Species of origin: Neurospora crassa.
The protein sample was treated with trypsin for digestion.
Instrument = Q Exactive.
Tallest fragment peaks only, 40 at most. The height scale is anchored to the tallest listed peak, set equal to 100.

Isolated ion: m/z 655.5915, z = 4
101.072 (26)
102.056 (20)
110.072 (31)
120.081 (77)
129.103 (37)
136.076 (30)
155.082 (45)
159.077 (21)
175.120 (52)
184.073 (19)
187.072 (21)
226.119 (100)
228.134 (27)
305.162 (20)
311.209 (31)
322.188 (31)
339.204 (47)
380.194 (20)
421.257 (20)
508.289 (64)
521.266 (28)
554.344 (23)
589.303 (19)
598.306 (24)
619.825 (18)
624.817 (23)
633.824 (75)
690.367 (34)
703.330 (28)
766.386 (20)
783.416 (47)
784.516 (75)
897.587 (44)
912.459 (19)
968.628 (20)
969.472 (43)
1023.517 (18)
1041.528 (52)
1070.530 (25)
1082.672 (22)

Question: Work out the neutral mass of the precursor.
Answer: Mass (neutral) 2618.337 Da, computed as (m/z − 1.00728) × 4.

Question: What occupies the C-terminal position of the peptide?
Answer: Arginine, i.e. R.

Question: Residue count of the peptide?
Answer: 23 residues in total.

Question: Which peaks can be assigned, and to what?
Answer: 175.120 is y1 +R, 322.188 is y2 +F, 421.257 is y3 +V, 508.289 is y4 +S, 783.416 is y6 +QF, 912.459 is y7 +E, 969.472 is y8 +G, 1070.530 is y9 +T, 380.194 is b3 +ELH, 703.330 is b5 +WH, 1041.528 is b8 +PQI, 521.266 is b8^2, 598.306 is b10^2 +PG, 633.824 is b11^2 +A, 690.367 is b12^2 +L, 305.162 is y2-NH3, 766.386 is y6-NH3, 1023.517 is b8-H2O, 589.303 is b10-H2O^2, 624.817 is b11-H2O^2, 102.056 is a1, 155.082 is internal-PG, 159.077 is internal-TG, 187.072 is internal-GE, 226.119 is internal-PQ, 339.204 is internal-PQI, 101.072 is Q immonium, 110.072 is H immonium, 120.081 is F immonium

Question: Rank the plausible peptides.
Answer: ELHWHPQIPGALVATGEQFSVFR (prob. 99%)